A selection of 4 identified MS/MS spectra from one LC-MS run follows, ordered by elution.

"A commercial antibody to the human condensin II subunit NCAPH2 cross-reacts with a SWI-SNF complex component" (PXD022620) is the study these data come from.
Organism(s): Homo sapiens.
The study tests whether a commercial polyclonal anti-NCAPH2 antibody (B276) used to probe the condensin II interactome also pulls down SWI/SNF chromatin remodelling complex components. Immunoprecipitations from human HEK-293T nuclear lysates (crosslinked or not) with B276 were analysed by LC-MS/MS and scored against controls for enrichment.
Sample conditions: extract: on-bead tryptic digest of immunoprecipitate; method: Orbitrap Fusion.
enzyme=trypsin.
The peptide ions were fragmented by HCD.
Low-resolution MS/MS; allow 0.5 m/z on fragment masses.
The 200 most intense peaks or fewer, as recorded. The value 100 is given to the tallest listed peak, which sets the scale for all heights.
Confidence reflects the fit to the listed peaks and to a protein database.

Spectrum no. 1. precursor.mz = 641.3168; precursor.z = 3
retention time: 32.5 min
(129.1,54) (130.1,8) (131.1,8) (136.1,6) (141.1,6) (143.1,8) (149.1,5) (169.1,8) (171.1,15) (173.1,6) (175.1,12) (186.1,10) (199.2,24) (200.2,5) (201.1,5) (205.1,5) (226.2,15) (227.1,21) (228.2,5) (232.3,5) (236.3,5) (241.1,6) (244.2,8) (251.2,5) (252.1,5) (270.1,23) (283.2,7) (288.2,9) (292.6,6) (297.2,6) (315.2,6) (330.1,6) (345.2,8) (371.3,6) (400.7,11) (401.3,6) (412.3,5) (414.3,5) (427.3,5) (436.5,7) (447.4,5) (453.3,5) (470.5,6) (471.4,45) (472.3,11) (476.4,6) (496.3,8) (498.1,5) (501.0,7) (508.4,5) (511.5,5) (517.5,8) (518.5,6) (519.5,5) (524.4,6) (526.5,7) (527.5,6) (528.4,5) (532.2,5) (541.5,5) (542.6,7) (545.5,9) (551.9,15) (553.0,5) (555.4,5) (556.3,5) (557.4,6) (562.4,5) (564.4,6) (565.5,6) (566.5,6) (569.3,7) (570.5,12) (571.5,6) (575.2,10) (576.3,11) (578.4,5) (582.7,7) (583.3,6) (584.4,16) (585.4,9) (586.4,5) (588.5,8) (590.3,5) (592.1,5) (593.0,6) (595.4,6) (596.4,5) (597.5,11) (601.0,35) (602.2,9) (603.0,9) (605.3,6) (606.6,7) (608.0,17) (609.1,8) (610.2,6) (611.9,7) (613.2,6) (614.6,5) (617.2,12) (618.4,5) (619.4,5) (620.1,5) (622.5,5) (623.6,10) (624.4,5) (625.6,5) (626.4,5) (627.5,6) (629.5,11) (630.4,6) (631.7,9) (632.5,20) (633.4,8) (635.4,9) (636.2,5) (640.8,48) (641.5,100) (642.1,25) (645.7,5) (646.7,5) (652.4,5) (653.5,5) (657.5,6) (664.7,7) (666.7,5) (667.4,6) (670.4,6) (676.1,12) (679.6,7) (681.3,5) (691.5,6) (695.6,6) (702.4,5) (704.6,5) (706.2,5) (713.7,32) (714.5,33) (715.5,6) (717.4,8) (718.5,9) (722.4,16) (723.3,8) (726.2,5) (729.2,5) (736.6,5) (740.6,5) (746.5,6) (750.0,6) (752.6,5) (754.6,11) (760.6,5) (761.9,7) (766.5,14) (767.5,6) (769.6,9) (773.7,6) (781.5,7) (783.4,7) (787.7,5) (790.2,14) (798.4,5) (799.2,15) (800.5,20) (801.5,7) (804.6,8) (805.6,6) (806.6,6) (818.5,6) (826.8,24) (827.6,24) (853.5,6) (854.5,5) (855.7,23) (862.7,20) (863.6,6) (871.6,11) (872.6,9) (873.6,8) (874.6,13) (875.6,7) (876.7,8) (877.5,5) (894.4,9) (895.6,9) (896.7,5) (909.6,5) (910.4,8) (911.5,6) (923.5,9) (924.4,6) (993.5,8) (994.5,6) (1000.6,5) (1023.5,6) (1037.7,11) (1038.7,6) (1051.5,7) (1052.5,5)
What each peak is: 175.1 -> y1 +R, 471.4 -> y4 +PAK, 584.4 -> y5 +L, 800.5 -> y7 +SE, 1000.6 -> y9 +EA, 501.0 -> y9 2+, 601.0 -> y11 2+ +PC, 713.7 -> y13 2+ +PE, 826.8 -> y15 2+ +PE, 862.7 -> y16 2+ +A, 608.0 -> y17 3+ +P, 199.2 -> b2 +TP, 270.1 -> b3 +A, 496.3 -> b5 +PE, 722.4 -> b7 +PE, 1051.5 -> b10 +PCE, 874.6 -> b17 2+, 171.1 -> a2, 472.3 -> y4 13C, 723.3 -> b7 13C, 801.5 -> y7 13C, 1052.5 -> b10 13C
Top candidate: TPAPEPEPCEASELPAKR
Probability: 0.90

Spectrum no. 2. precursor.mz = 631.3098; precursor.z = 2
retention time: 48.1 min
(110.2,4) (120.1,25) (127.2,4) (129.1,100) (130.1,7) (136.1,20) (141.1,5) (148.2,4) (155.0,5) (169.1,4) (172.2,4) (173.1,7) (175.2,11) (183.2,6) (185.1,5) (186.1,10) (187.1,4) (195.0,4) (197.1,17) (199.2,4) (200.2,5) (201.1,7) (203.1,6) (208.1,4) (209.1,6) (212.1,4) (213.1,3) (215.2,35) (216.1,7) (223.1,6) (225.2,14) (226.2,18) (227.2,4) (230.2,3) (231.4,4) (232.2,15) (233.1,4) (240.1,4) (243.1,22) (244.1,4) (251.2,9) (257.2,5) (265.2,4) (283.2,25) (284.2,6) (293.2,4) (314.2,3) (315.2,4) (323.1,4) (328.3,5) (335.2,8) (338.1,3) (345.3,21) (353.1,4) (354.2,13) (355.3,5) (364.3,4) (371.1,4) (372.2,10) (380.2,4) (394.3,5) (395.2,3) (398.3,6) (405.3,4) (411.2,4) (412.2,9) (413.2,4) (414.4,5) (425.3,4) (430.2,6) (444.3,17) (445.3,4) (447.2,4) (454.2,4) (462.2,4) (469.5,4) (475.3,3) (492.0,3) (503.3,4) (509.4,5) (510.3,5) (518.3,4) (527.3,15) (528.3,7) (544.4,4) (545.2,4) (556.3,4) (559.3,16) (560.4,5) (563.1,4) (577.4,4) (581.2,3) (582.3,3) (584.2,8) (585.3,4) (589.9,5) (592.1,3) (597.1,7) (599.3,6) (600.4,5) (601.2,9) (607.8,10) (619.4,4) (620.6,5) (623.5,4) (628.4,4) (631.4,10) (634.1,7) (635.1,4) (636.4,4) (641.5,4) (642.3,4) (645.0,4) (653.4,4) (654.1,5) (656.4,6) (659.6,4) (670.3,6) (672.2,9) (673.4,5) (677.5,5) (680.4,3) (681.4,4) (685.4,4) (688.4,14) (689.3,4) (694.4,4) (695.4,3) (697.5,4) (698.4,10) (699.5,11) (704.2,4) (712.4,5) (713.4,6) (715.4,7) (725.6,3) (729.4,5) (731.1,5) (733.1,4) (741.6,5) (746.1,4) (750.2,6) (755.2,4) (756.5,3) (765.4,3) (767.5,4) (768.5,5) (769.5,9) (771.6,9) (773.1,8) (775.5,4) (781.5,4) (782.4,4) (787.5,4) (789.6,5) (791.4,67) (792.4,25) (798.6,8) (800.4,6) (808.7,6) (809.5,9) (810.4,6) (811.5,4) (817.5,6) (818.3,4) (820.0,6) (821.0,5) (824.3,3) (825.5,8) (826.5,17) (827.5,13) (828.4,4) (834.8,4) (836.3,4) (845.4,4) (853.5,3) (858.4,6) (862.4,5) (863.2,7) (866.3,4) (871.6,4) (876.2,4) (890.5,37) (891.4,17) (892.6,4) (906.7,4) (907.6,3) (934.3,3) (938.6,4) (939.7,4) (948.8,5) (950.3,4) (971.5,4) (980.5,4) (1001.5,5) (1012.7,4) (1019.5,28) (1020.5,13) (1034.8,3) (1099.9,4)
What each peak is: 175.2 -> y1 +R, 345.3 -> y3 +AV, 444.3 -> y4 +V, 559.3 -> y5 +D, 688.4 -> y6 +E, 791.4 -> y7 +C, 890.5 -> y8 +V, 1019.5 -> y9 +E, 243.1 -> b2 +EL, 372.2 -> b3 +E, 1001.5 -> y9-H2O, 225.2 -> b2-H2O, 226.2 -> b2-NH3, 354.2 -> b3-H2O, 556.3 -> b5-H2O, 685.4 -> b6-H2O, 215.2 -> a2, 445.3 -> y4 13C, 560.4 -> y5 13C, 689.3 -> y6 13C, 792.4 -> y7 13C, 891.4 -> y8 13C, 1020.5 -> y9 13C
Top candidate: ELEVCEDVAVR
Probability: 0.90

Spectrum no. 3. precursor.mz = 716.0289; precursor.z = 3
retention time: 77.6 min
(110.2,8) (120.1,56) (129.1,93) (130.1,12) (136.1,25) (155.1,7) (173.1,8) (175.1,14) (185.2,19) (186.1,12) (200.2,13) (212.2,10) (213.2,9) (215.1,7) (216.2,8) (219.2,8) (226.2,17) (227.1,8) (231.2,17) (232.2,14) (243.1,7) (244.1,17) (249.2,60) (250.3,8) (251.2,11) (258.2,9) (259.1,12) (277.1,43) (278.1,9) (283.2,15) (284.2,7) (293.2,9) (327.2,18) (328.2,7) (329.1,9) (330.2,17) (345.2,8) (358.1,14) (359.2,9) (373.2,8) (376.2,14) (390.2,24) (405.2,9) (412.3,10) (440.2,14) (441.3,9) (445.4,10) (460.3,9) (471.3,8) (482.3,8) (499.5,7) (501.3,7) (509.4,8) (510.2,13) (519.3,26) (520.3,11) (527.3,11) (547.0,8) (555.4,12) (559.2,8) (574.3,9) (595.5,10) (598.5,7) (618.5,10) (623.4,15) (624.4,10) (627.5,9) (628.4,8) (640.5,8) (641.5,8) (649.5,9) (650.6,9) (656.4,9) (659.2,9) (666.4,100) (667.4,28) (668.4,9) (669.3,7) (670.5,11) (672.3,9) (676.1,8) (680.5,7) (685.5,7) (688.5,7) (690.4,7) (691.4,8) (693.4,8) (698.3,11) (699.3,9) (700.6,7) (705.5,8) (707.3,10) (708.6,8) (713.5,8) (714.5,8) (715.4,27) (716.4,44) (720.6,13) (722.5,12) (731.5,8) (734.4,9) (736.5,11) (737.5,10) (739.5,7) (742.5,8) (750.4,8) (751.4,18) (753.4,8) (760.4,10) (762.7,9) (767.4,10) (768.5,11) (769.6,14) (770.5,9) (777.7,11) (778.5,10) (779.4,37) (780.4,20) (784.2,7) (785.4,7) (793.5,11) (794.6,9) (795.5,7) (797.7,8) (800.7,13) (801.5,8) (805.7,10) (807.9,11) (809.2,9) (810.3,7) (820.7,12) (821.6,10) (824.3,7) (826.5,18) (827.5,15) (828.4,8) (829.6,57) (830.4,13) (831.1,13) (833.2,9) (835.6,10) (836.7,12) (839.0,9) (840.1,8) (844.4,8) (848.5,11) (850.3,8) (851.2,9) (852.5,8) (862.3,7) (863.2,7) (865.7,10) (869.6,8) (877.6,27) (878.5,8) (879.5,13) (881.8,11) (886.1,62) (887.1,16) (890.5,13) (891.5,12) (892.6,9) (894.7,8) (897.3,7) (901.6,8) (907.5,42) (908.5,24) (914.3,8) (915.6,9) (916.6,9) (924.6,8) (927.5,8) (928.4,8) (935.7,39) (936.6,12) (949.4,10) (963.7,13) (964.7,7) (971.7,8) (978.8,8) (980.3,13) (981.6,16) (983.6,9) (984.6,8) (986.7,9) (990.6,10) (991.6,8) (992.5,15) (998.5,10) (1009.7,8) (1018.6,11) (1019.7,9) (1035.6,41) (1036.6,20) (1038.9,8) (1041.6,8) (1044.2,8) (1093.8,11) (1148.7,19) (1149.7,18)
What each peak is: 175.1 -> y1 +R, 390.2 -> y3 +SQ, 519.3 -> y4 +E, 666.4 -> y5 +F, 779.4 -> y6 +I, 907.5 -> y7 +Q, 1035.6 -> y8 +Q, 1148.7 -> y9 +L, 656.4 -> y10 2+ +Y, 720.6 -> y11 2+ +K, 829.6 -> y13 2+ +CD, 886.1 -> y14 2+ +I, 935.7 -> y15 2+ +V, 277.1 -> b2 +EF, 376.2 -> b3 +V, 707.3 -> b6 +ICD, 998.5 -> b8 +KY, 986.7 -> b16 2+, 373.2 -> y3-NH3, 501.3 -> y4-H2O, 890.5 -> y7-NH3, 259.1 -> b2-H2O, 471.3 -> b4-H2O, 574.3 -> b5-H2O, 249.2 -> a2, 120.1 -> imm(F), 136.1 -> imm(Y), 520.3 -> y4 13C, 667.4 -> y5 13C, 780.4 -> y6 13C, 908.5 -> y7 13C, 1036.6 -> y8 13C
Top candidate: EFVICDKYLQQIFESQR
Probability: 0.90

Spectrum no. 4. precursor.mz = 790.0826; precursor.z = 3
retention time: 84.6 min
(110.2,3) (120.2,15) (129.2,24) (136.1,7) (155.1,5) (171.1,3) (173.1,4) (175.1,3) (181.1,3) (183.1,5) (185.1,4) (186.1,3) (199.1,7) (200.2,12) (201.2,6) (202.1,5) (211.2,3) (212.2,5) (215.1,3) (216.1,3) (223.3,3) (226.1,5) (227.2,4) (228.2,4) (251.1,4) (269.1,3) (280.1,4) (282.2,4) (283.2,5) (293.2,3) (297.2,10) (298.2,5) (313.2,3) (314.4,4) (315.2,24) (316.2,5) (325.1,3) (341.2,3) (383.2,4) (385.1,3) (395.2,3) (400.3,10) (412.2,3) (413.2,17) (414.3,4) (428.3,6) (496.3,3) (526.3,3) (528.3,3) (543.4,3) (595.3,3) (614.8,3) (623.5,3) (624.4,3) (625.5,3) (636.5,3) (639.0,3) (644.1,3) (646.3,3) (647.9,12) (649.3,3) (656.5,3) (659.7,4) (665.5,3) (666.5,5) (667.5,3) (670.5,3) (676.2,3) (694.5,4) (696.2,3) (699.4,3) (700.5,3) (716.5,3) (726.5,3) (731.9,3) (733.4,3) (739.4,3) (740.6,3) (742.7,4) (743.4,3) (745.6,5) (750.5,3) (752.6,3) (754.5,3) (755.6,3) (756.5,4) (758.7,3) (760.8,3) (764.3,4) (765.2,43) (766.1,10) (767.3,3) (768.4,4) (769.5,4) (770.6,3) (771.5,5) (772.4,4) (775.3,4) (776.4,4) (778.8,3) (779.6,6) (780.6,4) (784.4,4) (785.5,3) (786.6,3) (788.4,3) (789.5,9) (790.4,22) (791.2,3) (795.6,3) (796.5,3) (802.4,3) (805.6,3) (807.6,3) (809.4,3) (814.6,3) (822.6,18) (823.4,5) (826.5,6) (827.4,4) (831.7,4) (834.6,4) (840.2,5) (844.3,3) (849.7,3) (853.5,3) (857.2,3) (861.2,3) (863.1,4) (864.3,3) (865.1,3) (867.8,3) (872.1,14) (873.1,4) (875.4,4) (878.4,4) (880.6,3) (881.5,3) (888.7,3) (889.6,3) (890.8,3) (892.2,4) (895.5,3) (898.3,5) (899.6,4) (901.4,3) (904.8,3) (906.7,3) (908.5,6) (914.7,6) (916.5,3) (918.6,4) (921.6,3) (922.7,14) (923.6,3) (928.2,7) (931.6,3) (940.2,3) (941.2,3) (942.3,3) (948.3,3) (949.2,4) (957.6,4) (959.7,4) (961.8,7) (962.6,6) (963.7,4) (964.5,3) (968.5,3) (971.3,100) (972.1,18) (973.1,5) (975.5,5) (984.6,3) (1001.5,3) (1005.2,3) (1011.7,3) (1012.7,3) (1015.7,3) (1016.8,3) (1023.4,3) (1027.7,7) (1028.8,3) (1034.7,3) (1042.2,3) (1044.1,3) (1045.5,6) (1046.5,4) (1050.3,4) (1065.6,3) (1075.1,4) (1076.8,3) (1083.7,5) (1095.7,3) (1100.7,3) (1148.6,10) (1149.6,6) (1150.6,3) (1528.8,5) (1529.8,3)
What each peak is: 175.1 -> y1 +R, 908.5 -> y7, 1045.5 -> y8 +H, 1148.6 -> y9 +C, 1528.8 -> y13, 765.2 -> y13 2+, 822.6 -> y14 2+ +D, 872.1 -> y15 2+ +V, 922.7 -> y16 2+ +T, 971.3 -> y17 2+ +P, 647.9 -> y17 3+, 315.2 -> b3 +LSN, 428.3 -> b4 +L, 297.2 -> b3-H2O, 400.3 -> a4, 136.1 -> imm(Y), 1046.5 -> y8 13C, 1149.6 -> y9 13C, 1529.8 -> y13 13C
Top candidate: LSNLPTVDPIAVCHELYNTIR
Probability: 0.90